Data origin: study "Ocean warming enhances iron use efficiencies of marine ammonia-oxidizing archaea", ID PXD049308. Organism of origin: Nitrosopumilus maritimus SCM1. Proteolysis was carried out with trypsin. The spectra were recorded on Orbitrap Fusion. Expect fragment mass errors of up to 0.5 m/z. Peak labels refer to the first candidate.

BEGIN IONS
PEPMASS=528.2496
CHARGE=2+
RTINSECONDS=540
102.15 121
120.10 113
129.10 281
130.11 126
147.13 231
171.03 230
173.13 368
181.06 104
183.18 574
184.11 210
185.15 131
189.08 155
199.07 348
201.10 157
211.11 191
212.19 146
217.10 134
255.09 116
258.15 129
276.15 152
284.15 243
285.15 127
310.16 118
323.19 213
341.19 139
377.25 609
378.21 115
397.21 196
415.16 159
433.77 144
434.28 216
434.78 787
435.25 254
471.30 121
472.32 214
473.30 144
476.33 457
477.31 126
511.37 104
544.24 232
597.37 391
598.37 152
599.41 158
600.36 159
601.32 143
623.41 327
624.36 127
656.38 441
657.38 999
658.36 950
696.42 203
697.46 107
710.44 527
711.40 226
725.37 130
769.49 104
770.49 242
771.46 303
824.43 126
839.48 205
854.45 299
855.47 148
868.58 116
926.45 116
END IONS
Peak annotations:
| m/z | ion |
|---|---|
| 147.13 | y1 +K |
| 276.15 | y2 +E |
| 377.25 | y3 +T |
| 476.33 | y4 +V |
| 623.41 | y5 +F |
| 710.44 | y6 +S |
| 839.48 | y7 +E |
| 926.45 | y8 +S |
| 217.10 | b2 +ES |
| 129.10 | y1-18 |
| 258.15 | y2-18 |
| 199.07 | b2-18 |
| 415.16 | b4-18 |
| 102.15 | a1 |
| 189.08 | a2 |
| 120.10 | imm. F |
| 378.21 | y3 M+1 |
| 477.31 | y4 M+1 |
| 624.36 | y5 M+1 |
| 711.40 | y6 M+1 |
Best match: ESESFVTEK (0.99)
Error: +2.6 ppm | Share of listed intensity explained: 30% | Cleavages seen: 8 of 8 | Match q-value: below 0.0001 | From protein: Aminotransferase class V (Nmar_1763, A9A3V9) | Residues: 52-60 | Stretches of unproven order: none